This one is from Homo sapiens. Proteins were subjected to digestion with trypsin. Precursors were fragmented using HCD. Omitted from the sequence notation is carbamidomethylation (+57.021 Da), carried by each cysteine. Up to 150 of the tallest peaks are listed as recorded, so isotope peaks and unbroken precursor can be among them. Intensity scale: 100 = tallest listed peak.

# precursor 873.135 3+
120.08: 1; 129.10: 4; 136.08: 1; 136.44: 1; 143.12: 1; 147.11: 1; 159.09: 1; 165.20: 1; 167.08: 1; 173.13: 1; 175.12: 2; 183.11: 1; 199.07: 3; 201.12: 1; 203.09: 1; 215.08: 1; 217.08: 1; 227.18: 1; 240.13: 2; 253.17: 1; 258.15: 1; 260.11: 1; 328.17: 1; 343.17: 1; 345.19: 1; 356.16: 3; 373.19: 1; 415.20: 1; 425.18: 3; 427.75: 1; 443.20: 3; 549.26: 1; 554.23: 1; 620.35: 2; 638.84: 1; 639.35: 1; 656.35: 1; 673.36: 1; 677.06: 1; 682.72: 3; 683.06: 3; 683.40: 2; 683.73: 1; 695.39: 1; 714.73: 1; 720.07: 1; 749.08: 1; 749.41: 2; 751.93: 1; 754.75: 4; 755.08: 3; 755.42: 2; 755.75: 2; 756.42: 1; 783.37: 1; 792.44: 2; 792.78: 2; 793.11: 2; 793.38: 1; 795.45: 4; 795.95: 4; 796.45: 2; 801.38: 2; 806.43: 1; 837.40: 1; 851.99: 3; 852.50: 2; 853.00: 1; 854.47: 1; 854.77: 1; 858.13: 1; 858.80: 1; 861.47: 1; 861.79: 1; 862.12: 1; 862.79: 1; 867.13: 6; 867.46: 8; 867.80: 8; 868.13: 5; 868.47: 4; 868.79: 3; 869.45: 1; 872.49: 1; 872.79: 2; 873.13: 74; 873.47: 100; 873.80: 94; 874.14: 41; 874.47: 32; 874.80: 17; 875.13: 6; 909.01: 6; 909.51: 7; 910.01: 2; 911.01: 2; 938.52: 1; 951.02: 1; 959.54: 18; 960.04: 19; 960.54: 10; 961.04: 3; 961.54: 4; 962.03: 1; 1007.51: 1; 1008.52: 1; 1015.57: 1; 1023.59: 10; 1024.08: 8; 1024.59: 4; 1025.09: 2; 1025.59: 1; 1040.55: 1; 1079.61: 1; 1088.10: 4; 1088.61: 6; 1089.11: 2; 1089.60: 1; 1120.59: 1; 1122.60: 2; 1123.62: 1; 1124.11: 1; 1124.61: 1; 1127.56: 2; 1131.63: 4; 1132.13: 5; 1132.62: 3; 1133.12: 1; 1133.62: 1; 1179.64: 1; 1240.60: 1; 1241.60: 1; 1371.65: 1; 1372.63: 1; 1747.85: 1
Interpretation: [-17.0265]-QMLSEKTNLSLLRISNWFINAR, 0.99
Modifications: cyclisation to pyroglutamate on the N-terminus; Chemical formula: C117H189N33O33S; From protein: Homeobox protein TGIF2LY (TGIF2LY, Q8IUE0); Residues: 84-105; Precursor neutral mass: 2616.383 Da
Matched peaks: 120.08 F immonium; 159.09 W immonium; 173.13 int. LS-CO; 175.12 y1; 183.11 int. LS-H2O; 199.07 int. SE-H2O; 201.12 int. LS; 215.08 a2; 217.08 int. SE; 227.18 int. LL; 240.13 int. EK-H2O; 258.15 int. EK; 328.17 a3; 343.17 y3-NH3; 356.16 b3; 415.20 a4; 425.18 b4-H2O; 443.20 b4; 549.26 b10-H2O^2; 554.23 b5-H2O; 620.35 y5; 638.84 y10^2; 695.39 y11^2; 749.41 b13^2; 751.93 y12^2; 754.75 y19^3; 755.08 y19^3+i; 755.42 y19^3+2i; 755.75 y19^3+3i; 783.37 b7-H2O; 792.44 y20^3; 792.78 y20^3+i; 793.11 y20^3+2i; 795.45 y13^2; 795.95 y13^2+i; 796.45 y13^2+2i; 801.38 b7; 806.43 y6; 851.99 y14^2; 852.50 y14^2+i; 853.00 y14^2+2i; 867.13 precursor-H2O^3; 867.46 precursor-H2O^3+i; 867.80 precursor-H2O^3+2i; 868.13 precursor-H2O^3+3i; 873.13 precursor^3; 873.47 precursor^3+i; 873.80 precursor^3+2i; 874.14 precursor^3+3i; 909.01 y15^2; 909.51 y15^2+i; 910.01 y15^2+2i; 951.02 y16-NH3^2; 959.54 y16^2; 960.04 y16^2+i; 960.54 y16^2+2i; 961.04 y16^2+3i; 1007.51 y8; 1023.59 y17^2; 1079.61 y18-NH3^2; 1088.10 y18^2; 1088.61 y18^2+i; 1089.11 y18^2+2i; 1120.59 y9; 1122.60 y19-H2O^2; 1131.63 y19^2; 1132.13 y19^2+i; 1132.62 y19^2+2i; 1133.12 y19^2+3i; 1179.64 y20-NH3^2